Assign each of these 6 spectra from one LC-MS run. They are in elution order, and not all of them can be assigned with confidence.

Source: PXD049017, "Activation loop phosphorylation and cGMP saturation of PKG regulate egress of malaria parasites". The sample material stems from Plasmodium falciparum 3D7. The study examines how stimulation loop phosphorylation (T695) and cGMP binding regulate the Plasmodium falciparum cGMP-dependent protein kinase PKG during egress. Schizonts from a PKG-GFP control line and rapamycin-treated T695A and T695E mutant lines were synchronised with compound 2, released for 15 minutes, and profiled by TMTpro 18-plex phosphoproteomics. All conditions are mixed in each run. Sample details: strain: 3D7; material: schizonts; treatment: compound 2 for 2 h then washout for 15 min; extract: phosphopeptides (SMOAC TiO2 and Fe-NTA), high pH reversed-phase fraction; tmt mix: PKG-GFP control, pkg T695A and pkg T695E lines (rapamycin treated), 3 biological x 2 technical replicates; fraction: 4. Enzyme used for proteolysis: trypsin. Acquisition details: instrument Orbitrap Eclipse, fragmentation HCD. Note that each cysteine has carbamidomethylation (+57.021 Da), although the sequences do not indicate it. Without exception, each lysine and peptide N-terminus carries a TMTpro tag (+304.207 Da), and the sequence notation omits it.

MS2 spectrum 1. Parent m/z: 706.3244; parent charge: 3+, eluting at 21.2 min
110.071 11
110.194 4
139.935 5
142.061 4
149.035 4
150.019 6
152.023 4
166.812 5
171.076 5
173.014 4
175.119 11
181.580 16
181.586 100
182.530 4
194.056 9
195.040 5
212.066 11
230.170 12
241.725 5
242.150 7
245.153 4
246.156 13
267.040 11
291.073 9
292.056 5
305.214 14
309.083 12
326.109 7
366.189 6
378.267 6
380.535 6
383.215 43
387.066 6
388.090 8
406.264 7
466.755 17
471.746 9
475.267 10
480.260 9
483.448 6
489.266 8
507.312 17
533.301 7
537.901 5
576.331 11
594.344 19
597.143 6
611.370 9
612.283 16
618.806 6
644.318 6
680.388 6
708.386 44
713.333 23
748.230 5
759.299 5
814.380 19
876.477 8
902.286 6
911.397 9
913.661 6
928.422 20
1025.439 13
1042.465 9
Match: TTSNVS[Phospho]TNNTTNDHAR (0.80) or TTSNVST[Phospho]NNTTNDHAR (0.15)
Positional isomers that this scan does not fully resolve.
Peaks accounted for under the best match: 175.119 -> y1+ +R, 246.156 -> y2+ +A, 383.215 -> y3+ +H, 612.283 -> y5+ +ND, 713.333 -> y6+ +T, 814.380 -> y7+ +T, 928.422 -> y8+ +N, 1042.465 -> y9+ +N, 406.264 -> b1+ +T, 507.312 -> b2+ +T, 594.344 -> b3+ +S, 708.386 -> b4+ +N, 366.189 -> y3-NH3+, 911.397 -> y8-NH3+, 1025.439 -> y9-NH3+, 576.331 -> b3-H2O+, 876.477 -> b6-H3PO4+, 378.267 -> a1+, 680.388 -> a4+, 110.071 -> imm(H), 305.214 -> whole tag

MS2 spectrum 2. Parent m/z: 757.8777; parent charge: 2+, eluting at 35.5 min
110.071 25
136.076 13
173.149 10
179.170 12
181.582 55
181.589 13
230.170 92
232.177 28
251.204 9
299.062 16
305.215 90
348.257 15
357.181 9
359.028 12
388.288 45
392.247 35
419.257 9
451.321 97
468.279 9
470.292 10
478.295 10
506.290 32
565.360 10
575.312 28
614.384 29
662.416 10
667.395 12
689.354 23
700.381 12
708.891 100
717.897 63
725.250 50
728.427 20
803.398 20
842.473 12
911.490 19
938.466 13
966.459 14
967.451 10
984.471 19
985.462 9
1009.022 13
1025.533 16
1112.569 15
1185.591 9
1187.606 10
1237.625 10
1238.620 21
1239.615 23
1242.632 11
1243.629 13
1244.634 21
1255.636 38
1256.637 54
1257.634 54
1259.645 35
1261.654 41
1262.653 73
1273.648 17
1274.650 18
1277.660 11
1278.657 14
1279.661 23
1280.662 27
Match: SNS[Phospho]NNYK (0.99)
Modifications: phosphorylation on S3
Monoisotopic mass: 1513.7423 Da
Precursor mass error: -1.0 ppm
Explained intensity: 33%
Cleavages seen: 6 of 6
Peaks accounted for: 451.321 -> y1+ +K, 614.384 -> y2+ +Y, 728.427 -> y3+ +N, 842.473 -> y4+ +N, 392.247 -> b1+ +S, 506.290 -> b2+ +N, 911.490 -> y5-H3PO4+, 1025.533 -> y6-H3PO4+, 575.312 -> b3-H3PO4+, 689.354 -> b4-H3PO4+, 803.398 -> b5-H3PO4+, 966.459 -> b6-H3PO4+, 478.295 -> a2+, 708.891 -> prec-H3PO4++, 136.076 -> imm(Y), 305.215 -> whole tag

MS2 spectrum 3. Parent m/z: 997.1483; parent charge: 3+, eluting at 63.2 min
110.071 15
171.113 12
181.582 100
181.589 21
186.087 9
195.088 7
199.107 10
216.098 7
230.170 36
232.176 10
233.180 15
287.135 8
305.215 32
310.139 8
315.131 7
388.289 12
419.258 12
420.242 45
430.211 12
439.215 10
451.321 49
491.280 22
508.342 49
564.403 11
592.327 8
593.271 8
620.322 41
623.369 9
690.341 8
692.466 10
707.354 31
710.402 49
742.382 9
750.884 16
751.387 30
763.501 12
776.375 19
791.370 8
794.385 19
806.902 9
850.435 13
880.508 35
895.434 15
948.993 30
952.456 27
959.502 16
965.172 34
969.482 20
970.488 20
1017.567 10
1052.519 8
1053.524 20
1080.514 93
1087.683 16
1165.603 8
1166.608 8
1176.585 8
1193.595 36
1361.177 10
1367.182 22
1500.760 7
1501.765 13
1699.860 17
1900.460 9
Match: DAESSTGQIPTPTES[Phospho]SHGISDGK (0.45) or DAESSTGQIPTPTESS[Phospho]HGISDGK (0.40) or DAESSTGQIPTPT[Phospho]ESSHGISDGK (0.10)
Positional isomers that this scan does not fully resolve.
Peaks accounted for under the best match: 451.321 -> y1+ +K, 508.342 -> y2+ +G, 623.369 -> y3+ +D, 710.402 -> y4+ +S, 880.508 -> y6+ +GI, 1017.567 -> y7+ +H, 420.242 -> b1+ +D, 491.280 -> b2+ +A, 620.322 -> b3+ +E, 707.354 -> b4+ +S, 794.385 -> b5+ +S, 895.434 -> b6+ +T, 952.456 -> b7+ +G, 1080.514 -> b8+ +Q, 1193.595 -> b9+ +I, 1500.760 -> y12-H3PO4+, 750.884 -> y12-H3PO4++, 776.375 -> b5-H2O+, 592.327 -> a3+, 1052.519 -> a8+, 1165.603 -> a9+, 171.113 -> internal-GI, 186.087 -> internal-GQ, 195.088 -> internal-HG, 199.107 -> internal-PT, 287.135 -> internal-TGQ, 110.071 -> imm(H), 305.215 -> whole tag, 1166.608 -> a9+ iso1, 1501.765 -> y12-H3PO4+ iso1

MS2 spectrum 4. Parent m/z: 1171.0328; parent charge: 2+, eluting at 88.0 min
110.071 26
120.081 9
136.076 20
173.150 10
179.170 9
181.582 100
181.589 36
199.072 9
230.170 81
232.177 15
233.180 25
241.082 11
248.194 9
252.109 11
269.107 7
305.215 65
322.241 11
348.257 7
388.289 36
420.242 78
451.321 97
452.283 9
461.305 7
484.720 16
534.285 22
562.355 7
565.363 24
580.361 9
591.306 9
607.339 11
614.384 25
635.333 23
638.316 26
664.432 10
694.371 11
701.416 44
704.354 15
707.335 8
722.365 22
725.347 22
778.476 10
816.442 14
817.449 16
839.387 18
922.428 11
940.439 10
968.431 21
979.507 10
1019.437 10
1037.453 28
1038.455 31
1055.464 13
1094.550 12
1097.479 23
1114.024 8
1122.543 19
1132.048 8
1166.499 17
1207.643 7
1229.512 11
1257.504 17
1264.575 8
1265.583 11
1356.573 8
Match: DNTSMS[Phospho]DINYDSYK (0.80) or DNTSMSDINY[Phospho]DSYK (0.15)
Positional isomers that this scan does not fully resolve.
Peaks accounted for under the best match: 451.321 -> y1+ +K, 614.384 -> y2+ +Y, 701.416 -> y3+ +S, 816.442 -> y4+ +D, 979.507 -> y5+ +Y, 420.242 -> b1+ +D, 534.285 -> b2+ +N, 635.333 -> b3+ +T, 722.365 -> b4+ +S, 704.354 -> b4-H2O+, 922.428 -> b6-H3PO4+, 1037.453 -> b7-H3PO4+, 1264.575 -> b9-H3PO4+, 607.339 -> a3+, 694.371 -> a4+, 136.076 -> imm(Y), 305.215 -> whole tag, 1038.455 -> b7-H3PO4+ iso1, 1265.583 -> b9-H3PO4+ iso1

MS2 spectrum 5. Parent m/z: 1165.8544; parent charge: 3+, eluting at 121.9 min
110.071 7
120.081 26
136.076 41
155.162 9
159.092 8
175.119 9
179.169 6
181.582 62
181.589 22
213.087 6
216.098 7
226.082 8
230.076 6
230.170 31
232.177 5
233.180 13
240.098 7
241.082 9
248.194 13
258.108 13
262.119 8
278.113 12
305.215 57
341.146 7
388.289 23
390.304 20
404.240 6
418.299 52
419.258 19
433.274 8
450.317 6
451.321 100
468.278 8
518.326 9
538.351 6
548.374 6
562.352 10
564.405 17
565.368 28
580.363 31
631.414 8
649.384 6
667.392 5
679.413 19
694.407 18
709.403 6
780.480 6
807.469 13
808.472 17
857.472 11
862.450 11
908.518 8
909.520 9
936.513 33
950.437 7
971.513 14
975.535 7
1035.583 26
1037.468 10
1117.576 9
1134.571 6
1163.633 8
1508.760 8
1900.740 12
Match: IFNQEVQETNIS[Phospho]DYS[Phospho]EYNYNEK (0.25) or IFNQEVQET[Phospho]NIS[Phospho]DYSEYNYNEK (0.25) or IFNQEVQET[Phospho]NISDYS[Phospho]EYNYNEK (0.20) or IFNQEVQETNISDY[Phospho]S[Phospho]EYNYNEK (0.10)
Positional isomers that this scan does not fully resolve.
Peaks accounted for under the best match: 451.321 -> y1+ +K, 580.363 -> y2+ +E, 694.407 -> y3+ +N, 857.472 -> y4+ +Y, 971.513 -> y5+ +N, 1134.571 -> y6+ +Y, 418.299 -> b1+ +I, 565.368 -> b2+ +F, 679.413 -> b3+ +N, 807.469 -> b4+ +Q, 936.513 -> b5+ +E, 1035.583 -> b6+ +V, 1163.633 -> b7+ +Q, 562.352 -> y2-H2O+, 390.304 -> a1+, 908.518 -> a5+, 216.098 -> internal-TN, 240.098 -> internal-QE-H2O, 258.108 -> internal-QE, 262.119 -> internal-FN, 278.113 -> internal-YN, 120.081 -> imm(F), 136.076 -> imm(Y), 305.215 -> whole tag

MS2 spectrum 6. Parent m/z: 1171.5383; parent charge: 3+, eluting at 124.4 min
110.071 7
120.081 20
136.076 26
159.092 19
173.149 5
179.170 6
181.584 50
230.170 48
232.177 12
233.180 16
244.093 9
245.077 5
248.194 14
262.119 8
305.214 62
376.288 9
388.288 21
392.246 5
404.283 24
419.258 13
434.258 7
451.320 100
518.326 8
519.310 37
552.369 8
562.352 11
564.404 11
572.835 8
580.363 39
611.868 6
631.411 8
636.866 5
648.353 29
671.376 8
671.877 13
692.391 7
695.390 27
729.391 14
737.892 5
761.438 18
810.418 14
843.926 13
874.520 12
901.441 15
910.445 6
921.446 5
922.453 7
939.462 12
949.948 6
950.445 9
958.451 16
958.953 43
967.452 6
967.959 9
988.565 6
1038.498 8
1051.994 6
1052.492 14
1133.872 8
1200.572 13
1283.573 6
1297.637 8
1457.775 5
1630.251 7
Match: VDEILNRQS[Phospho]DNDDDWIFNEDDEK (0.99)
Modifications: phosphorylation on S9
Monoisotopic mass: 3511.5914 Da
Precursor mass error: +0.5 ppm
Explained intensity: 53%
Cleavages seen: 14 of 22
Peaks accounted for: 451.320 -> y1+ +K, 580.363 -> y2+ +E, 695.390 -> y3+ +D, 810.418 -> y4+ +D, 939.462 -> y5+ +E, 1200.572 -> y7+ +FN, 404.283 -> b1+ +V, 519.310 -> b2+ +D, 648.353 -> b3+ +E, 761.438 -> b4+ +I, 874.520 -> b5+ +L, 988.565 -> b6+ +N, 572.835 -> b7++ +R, 636.866 -> b8++ +Q, 562.352 -> y2-H2O+, 921.446 -> y5-H2O+, 671.376 -> b9-H3PO4++, 958.451 -> b14-H3PO4++, 376.288 -> a1+, 244.093 -> internal-NE, 245.077 -> internal-DE, 262.119 -> internal-FN, 120.081 -> imm(F), 159.092 -> imm(W), 305.214 -> whole tag, 671.877 -> b9-H3PO4++ iso1